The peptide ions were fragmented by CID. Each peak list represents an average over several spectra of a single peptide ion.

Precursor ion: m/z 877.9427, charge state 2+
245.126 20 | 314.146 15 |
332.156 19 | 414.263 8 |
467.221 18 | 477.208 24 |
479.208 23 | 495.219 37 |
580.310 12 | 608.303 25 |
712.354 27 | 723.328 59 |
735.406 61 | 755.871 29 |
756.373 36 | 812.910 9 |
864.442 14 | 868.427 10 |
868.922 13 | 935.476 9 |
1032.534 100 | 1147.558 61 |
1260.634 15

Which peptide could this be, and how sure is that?
MLSYIDPAEPSHGPLK
Confidence: firm, 99%
Next best: -

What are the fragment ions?
b2 245.126 | b3-H2O 314.146 | b3 332.156 | y4 414.263 | a4 467.221 | b4-H2O 477.208 | SYID internal 479.208 | b4 495.219 | a5 580.310 | b5 608.303 | y13 2+ 712.354 | b6 723.328 | y7 735.406 | y14 2+ 755.871 | y14 2+ iso1 756.373 | y8 864.442 | parent-H2O 2+ 868.922 | y9 935.476 | y10 1032.534 | y11 1147.558 | y12 1260.634